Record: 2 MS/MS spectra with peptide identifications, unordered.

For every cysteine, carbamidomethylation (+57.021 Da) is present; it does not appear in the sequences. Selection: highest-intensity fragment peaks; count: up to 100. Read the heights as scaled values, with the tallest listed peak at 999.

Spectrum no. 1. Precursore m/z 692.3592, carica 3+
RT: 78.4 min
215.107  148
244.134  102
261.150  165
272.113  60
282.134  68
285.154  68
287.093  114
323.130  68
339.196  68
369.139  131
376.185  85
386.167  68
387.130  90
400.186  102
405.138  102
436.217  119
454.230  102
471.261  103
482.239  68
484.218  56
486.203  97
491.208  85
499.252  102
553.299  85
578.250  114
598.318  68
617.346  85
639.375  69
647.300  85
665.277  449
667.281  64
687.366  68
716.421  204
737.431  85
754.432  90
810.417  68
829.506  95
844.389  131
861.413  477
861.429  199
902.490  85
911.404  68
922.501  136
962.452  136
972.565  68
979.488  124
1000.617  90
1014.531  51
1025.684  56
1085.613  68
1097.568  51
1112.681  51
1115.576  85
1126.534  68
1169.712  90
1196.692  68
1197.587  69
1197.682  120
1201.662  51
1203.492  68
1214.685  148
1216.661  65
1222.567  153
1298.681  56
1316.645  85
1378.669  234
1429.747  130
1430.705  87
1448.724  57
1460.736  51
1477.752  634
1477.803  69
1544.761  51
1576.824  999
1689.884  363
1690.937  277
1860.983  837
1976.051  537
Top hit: VDGNLVVRPYTPVSSDDNK, probability 99%
Error: +10.9 ppm
Cleavages seen: 12 of 18
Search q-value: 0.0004
Fragment matches:
| m/z | ion |
|---|---|
| 376.185 | y3 |
| 491.208 | y4 |
| 578.250 | y5 |
| 665.277 | y6 |
| 861.413 | y8 |
| 962.452 | y9 |
| 1222.567 | y11 |
| 1378.669 | y12 |
| 1477.752 | y13 |
| 1576.824 | y14 |
| 1689.884 | y15 |
| 1860.983 | y17 |
| 215.107 | b2 |
| 386.167 | b4 |
| 499.252 | b5 |
| 598.318 | b6 |
| 844.389 | y8-NH3 |
| 1460.736 | y13-NH3 |
| 979.488 | y18-H2O++ |
| 369.139 | b4-NH3 |
| 244.134 | a3 |
| 471.261 | a5 |
| 400.186 | int(DGNL) |

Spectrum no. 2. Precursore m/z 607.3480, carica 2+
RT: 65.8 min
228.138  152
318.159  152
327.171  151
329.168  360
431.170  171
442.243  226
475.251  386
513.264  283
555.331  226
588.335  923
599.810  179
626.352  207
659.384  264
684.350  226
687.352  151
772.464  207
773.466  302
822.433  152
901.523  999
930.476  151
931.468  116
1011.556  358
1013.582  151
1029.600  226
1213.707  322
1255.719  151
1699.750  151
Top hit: IAQELALEQAK, probability 85%
Error: +8.3 ppm
Cleavages seen: 4 of 10
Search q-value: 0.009
Fragment matches:
| m/z | ion |
|---|---|
| 475.251 | y4 |
| 588.335 | y5 |
| 659.384 | y6 |
| 772.464 | y7 |
| 626.352 | b6 |
| 442.243 | y8-H2O++ |
| 1011.556 | y9-H2O |

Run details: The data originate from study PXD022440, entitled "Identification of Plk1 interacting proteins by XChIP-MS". Derived from Xenopus laevis. The study asks which chromatin-bound and nuclear proteins interact with Polo-like kinase 1 during unperturbed DNA replication in Xenopus egg extracts. Sperm nuclei replicated in extract for 15 or 60 minutes were cross-linked, their chromatin was sheared, and it was immunoprecipitated with anti-Plk1 or pre-immune control serum before shotgun proteomics. Recorded for this sample: material: chromatin immunoprecipitate from sperm nuclei replicated in egg extract; extract: formaldehyde cross-linked chromatin immunoprecipitation, in-gel tryptic digest. The digesting enzyme was trypsin. The mass spectrometer was TripleTOF 4600.